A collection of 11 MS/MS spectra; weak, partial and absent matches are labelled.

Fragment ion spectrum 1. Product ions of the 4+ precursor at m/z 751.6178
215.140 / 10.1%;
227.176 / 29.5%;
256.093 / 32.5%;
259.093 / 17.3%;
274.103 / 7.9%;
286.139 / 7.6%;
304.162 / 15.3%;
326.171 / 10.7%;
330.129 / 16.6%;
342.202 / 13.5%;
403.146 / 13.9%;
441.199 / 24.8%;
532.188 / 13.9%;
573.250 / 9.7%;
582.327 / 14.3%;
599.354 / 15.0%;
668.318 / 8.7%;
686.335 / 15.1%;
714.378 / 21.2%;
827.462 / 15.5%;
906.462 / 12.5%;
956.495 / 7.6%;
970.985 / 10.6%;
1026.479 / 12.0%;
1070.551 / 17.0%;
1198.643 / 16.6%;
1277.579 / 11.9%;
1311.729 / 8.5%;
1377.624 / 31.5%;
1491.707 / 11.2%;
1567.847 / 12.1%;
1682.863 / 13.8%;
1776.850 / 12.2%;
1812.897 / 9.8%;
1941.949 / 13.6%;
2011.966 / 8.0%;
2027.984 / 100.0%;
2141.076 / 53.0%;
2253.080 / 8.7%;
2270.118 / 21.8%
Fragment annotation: b5 at 573.250, b6-H2O at 668.318, b6 at 686.335, y8 at 1026.479, y11 at 1377.624
Interpretation: LNDTEIPVEDVDGLLTSYDETKNTYR with an M+3 precursor - 60%; else other - 40%

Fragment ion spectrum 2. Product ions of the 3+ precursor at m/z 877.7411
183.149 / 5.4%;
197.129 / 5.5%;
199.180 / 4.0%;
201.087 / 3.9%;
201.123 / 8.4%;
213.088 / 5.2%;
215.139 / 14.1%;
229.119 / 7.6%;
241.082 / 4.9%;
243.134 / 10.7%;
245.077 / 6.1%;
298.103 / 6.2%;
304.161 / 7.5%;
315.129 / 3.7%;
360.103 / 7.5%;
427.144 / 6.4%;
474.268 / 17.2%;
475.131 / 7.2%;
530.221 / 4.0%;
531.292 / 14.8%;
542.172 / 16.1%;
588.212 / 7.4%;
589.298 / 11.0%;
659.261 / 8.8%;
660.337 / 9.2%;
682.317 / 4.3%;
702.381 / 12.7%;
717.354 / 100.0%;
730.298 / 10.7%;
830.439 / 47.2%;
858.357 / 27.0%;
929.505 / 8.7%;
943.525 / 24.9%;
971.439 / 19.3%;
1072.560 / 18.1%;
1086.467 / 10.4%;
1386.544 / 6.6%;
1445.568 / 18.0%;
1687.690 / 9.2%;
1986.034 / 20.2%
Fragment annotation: int(EA) at 201.087, int(LD-CO) at 201.123, int(LE-CO) at 215.139, int(LD) at 229.119, int(LE) at 243.134, int(DE) at 245.077, y2 at 304.161, int(GEQ) at 315.129, int(DDE) at 360.103, int(DDED) at 475.131, b4 at 530.221, y4 at 531.292, b5 at 659.261, y5 at 660.337, y6 at 717.354, b6 at 730.298, y7 at 830.439, b7 at 858.357, y8 at 943.525, b8 at 971.439, y9 at 1072.560, b9 at 1086.467, b12 at 1445.568, b14 at 1687.690
Interpretation: DREEEAQLDDEDLELIGEQVER with an M+1 precursor - 99%

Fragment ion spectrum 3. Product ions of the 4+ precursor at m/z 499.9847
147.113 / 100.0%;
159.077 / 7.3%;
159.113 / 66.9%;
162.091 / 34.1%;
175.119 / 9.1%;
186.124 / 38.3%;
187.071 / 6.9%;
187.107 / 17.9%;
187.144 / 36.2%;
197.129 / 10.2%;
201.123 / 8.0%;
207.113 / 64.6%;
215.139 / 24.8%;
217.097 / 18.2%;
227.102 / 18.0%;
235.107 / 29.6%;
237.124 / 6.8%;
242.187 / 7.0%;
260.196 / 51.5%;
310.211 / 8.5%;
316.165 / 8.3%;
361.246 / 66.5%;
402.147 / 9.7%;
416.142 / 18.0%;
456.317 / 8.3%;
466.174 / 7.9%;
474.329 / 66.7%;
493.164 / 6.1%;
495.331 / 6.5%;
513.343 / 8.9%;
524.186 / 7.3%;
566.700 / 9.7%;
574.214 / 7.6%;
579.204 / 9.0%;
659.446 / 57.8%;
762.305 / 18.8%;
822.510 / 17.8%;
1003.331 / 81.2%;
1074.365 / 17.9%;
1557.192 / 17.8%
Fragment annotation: y1 at 147.113, int(GE-CO) at 159.077, int(SV-CO) at 159.113, int(GK) at 186.124, int(GE) at 187.071, int(SV) at 187.107, int(LT-CO) at 187.144, int(LT-H2O) at 197.129, a2 at 207.113, int(LT) at 215.139, b2-H2O at 217.097, b2 at 235.107, y2-H2O at 242.187, y2 at 260.196, b3-H2O at 316.165, y3 at 361.246, y4-H2O at 456.317, y4 at 474.329, y6 at 659.446, b15++ at 762.305, y7 at 822.510, b10 at 1003.331, b11 at 1074.365
Interpretation: FSVSGEGEGDATYGKLTLK, carrying a calcium ion in place of two protons (+37.947 Da) at an undetermined site - 90%

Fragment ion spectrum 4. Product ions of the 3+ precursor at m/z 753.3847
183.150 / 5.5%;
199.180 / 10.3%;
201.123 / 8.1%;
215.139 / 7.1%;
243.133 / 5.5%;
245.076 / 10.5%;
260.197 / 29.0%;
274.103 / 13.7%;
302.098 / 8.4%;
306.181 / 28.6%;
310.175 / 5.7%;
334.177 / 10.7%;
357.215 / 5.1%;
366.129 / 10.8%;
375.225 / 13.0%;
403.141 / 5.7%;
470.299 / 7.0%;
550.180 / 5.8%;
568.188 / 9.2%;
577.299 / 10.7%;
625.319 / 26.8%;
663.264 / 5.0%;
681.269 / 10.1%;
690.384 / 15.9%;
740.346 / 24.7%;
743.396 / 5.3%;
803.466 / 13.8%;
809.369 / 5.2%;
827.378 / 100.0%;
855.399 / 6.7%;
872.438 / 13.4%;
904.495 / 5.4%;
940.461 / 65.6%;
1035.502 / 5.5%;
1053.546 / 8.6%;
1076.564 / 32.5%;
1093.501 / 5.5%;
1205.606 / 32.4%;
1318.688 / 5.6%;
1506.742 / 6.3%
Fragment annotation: int(IS) at 201.123, int(LT) at 215.139, int(EL) at 243.133, int(DE) at 245.076, y2 at 260.197, int(TGD) at 274.103, int(GDE) at 302.098, a2 at 306.181, b2 at 334.177, y3-H2O at 357.215, int(DSY) at 366.129, y3 at 375.225, int(KDIL) at 470.299, b4 at 577.299, y5 at 625.319, b5 at 690.384, y6 at 740.346, b6 at 803.466, y7-H2O at 809.369, y7 at 827.378, y8 at 940.461, y9 at 1053.546, b9 at 1076.564, b10 at 1205.606, b11 at 1318.688
Interpretation: [Carbamidomethyl]-IYKDILTGDELISDSYDLK - 70%; else other - 30%

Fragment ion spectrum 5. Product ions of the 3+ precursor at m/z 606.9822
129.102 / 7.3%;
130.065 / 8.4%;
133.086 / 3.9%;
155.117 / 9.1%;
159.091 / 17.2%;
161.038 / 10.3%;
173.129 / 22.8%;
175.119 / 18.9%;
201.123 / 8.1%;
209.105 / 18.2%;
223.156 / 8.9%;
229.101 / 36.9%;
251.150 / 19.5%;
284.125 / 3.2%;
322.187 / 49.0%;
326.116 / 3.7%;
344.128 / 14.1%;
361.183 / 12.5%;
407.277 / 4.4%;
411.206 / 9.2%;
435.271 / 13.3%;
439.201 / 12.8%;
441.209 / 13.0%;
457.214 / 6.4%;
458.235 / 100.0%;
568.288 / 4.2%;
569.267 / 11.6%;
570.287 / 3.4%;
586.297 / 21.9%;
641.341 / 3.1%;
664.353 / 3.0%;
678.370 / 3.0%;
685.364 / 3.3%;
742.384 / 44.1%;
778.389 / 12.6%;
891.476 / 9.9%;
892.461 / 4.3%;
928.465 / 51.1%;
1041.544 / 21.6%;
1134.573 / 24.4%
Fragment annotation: imm. W at 159.091, int(IS-CO) at 173.129, y1 at 175.119, int(IS) at 201.123, int(AH) at 209.105, int(HL-CO) at 223.156, a2 at 229.101, int(HL) at 251.150, int(PGE) at 284.125, int(IAH) at 322.187, b3-H2O at 326.116, b3 at 344.128, y3 at 361.183, int(IIAH) at 435.271, b4-H2O at 439.201, y4-NH3 at 441.209, b4 at 457.214, y4 at 458.235, y5-H2O at 568.288, y5-NH3 at 569.267, y5 at 586.297, b6 at 641.341, y6 at 685.364, y7 at 742.384, b7 at 778.389, b8 at 891.476, y8 at 928.465, y9 at 1041.544, b10 at 1134.573
Interpretation: C[Pyro-carbamidomethyl]ISIIAHLWGVQPGER - 70%; else other - 30%

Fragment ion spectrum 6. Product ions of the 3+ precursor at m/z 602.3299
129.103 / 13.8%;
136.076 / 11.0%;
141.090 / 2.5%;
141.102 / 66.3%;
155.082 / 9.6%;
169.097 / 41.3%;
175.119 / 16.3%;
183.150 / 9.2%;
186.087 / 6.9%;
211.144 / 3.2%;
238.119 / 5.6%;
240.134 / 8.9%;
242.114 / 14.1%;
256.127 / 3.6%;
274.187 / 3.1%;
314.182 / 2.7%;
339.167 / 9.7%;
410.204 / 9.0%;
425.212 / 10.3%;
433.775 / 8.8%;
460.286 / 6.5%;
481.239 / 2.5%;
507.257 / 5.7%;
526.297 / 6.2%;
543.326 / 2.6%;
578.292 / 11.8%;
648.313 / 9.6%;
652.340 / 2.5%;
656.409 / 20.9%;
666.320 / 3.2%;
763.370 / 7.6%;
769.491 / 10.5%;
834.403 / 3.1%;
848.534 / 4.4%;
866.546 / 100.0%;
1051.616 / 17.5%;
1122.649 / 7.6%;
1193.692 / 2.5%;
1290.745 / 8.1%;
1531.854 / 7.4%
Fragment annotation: none
Interpretation: not identified

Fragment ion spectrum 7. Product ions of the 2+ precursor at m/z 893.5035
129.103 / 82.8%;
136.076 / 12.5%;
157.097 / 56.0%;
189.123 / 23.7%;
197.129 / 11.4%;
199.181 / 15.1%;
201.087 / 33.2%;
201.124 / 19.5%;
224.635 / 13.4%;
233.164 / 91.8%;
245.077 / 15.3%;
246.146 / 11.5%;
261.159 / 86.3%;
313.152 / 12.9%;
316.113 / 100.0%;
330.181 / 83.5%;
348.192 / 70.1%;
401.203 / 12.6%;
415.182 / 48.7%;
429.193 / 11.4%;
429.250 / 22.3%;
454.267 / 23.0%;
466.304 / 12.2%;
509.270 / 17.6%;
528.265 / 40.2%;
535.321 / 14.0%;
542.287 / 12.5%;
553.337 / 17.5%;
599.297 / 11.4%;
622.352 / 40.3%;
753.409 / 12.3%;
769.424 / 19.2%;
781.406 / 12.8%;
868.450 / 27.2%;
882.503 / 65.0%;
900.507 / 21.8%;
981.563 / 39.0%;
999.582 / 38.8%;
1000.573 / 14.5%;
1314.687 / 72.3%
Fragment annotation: int(GV-CO) at 129.103, int(GV) at 157.097, y2 at 189.123, int(PV) at 197.129, int(AE) at 201.087, a2 at 233.164, int(ED) at 245.077, y3 at 246.146, b2 at 261.159, int(AED) at 316.113, b3-H2O at 330.181, b3 at 348.192, int(VAED) at 415.182, int(AEDL) at 429.193, b4-H2O at 429.250, b8-H2O at 769.424, b9-H2O at 882.503, b9 at 900.507, b10-H2O at 981.563, b10 at 999.582, b13 at 1314.687
Interpretation: IFSVSGPVIVAEDLIGVA - 90%

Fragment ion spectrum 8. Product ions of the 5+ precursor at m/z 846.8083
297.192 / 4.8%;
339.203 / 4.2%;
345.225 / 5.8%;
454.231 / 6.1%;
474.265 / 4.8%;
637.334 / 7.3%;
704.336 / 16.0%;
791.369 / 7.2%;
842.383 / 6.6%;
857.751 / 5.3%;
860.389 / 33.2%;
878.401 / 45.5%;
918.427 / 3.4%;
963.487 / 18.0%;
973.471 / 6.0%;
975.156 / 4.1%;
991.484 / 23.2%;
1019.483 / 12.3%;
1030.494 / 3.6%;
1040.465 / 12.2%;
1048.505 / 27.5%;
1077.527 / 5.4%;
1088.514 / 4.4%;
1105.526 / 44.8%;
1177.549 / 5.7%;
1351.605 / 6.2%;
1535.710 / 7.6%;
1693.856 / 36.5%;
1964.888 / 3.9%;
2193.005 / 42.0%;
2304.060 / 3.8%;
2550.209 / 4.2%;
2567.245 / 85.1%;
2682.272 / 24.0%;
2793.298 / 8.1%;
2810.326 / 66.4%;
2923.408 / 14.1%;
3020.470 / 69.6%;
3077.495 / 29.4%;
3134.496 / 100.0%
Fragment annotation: none
Interpretation: no peptide assigned

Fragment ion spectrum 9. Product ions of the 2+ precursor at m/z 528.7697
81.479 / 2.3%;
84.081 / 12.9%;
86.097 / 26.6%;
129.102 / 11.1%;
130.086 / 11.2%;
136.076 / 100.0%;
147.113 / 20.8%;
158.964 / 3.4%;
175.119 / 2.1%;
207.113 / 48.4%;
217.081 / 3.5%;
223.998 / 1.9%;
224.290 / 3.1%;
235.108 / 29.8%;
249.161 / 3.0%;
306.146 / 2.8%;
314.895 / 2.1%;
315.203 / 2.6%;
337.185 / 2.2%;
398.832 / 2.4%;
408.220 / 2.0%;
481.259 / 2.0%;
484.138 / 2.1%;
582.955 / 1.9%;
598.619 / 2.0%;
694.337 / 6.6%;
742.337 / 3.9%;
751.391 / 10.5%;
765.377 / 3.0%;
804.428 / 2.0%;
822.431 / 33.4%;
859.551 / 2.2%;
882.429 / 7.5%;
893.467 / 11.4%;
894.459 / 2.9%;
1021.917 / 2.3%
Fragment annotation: imm. K-NH3 at 84.081, imm. L/I at 86.097, y1-H2O at 129.102, y1-NH3 at 130.086, imm. Y at 136.076, y1 at 147.113, a2 at 207.113, b2 at 235.108, b3 at 306.146, y3 at 315.203, b7 at 742.337, y7 at 751.391, y8-H2O at 804.428, y8 at 822.431, y9 at 893.467
Interpretation: YAATEIAPAK plus a sodium ion in place of a proton (+21.982 Da), site not determined - 90%

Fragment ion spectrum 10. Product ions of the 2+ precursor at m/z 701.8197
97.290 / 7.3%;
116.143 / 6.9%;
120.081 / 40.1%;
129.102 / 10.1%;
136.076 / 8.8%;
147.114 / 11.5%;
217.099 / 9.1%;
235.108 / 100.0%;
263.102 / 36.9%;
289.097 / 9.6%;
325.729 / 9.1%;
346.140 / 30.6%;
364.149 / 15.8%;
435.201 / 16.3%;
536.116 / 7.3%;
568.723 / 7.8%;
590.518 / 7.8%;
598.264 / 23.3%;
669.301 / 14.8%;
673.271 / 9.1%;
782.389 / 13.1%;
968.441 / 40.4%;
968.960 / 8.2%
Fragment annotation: imm. F at 120.081, y1-H2O at 129.102, imm. Y at 136.076, y1 at 147.114, a2 at 235.108, b2 at 263.102, int(C[Carbamidomethyl]Q) at 289.097, b3-H2O at 346.140, b3 at 364.149, y3 at 435.201, y4 at 598.264, y5 at 669.301, y6 at 782.389, b9 at 968.441
Interpretation: N[Deamidated]FTAGEIAYC[Carbamidomethyl]QK - 98%

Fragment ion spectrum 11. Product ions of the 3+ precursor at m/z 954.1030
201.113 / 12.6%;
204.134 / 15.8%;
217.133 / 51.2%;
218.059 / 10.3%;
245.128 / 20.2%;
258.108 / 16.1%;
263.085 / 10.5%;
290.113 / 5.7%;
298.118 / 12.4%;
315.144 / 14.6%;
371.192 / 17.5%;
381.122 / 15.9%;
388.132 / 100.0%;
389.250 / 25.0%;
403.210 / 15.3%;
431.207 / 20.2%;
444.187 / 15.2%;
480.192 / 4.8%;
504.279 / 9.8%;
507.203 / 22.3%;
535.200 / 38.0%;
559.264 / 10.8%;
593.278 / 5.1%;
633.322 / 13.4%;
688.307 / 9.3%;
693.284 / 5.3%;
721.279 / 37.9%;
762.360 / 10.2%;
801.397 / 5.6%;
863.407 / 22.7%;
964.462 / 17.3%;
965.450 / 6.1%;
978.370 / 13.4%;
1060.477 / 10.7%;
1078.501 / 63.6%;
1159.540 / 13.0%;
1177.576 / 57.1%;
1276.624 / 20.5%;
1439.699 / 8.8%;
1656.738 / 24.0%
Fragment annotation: y2 at 204.134, int(FP-CO) at 217.133, int(GC[Carbamidomethyl]) at 218.059, int(FP) at 245.128, int(QE) at 258.108, a2 at 263.085, int(WQ) at 315.144, int(QEL) at 371.192, int(GC[Carbamidomethyl]Y) at 381.122, b3 at 388.132, y4 at 389.250, int(PFW) at 431.207, int(WQE) at 444.187, int(GC[Carbamidomethyl]YV) at 480.192, y5 at 504.279, a4 at 507.203, b4 at 535.200, int(PFWQ) at 559.264, y6 at 633.322, int(PFWQE) at 688.307, a5 at 693.284, b5 at 721.279, y7 at 762.360, int(PFWQEL) at 801.397, y8 at 863.407, y9 at 964.462, b7 at 978.370, y10-H2O at 1060.477, y10 at 1078.501, y11-H2O at 1159.540, y11 at 1177.576, y12 at 1276.624, y13 at 1439.699, y15 at 1656.738
Interpretation: C[Pyro-carbamidomethyl]FPFWQELLGC[Carbamidomethyl]YVVNTTEEDGKGK - 70%; else other - 30%

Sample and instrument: Species of origin: Verticillium dahliae JR2. Digestion: trypsin. Acquisition was done on Q Exactive HF. Peaks come from MaxQuant's processed lists, in which most multiply charged fragments are given as 1+.